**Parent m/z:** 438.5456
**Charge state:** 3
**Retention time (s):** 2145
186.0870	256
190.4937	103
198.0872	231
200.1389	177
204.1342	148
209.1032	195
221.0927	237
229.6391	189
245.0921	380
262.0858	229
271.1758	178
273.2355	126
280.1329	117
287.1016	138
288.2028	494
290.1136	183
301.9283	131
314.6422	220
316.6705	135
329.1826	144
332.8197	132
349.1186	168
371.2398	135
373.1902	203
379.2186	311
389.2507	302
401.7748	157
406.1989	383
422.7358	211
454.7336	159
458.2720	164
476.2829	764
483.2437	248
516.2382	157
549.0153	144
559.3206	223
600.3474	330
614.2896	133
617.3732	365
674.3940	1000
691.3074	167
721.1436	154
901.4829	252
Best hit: KAEM[Oxidation]TNM[Oxidation]STLR - confident
Formula: C51H92N16O20S2
Monoisotopic mass: 1312.6115 Da
Bonds covered: 6 of 10
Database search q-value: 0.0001
Species: Chlorobaculum tepidum
Assignments: b2 = 200.1389, y4-H2O 2+ = 229.6391, y2-NH3 = 271.1758, b5-H2O 2+ = 280.1329, y2 = 288.2028, b3 = 329.1826, int(NM[Oxidation]S) = 349.1186, y3-H2O = 371.2398, y3 = 389.2507, y4-H2O = 458.2720, y4 = 476.2829, y5-CH4SO = 559.3206, b6 = 691.3074

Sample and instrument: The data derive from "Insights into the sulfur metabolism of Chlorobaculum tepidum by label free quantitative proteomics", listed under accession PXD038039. The origin of the sample is Chlorobaculum tepidum TLS. Recorded for this sample: material: whole cell lysate; time: 40 hours post incubation. The proteins had been digested by trypsin. The fragmentation method was HCD.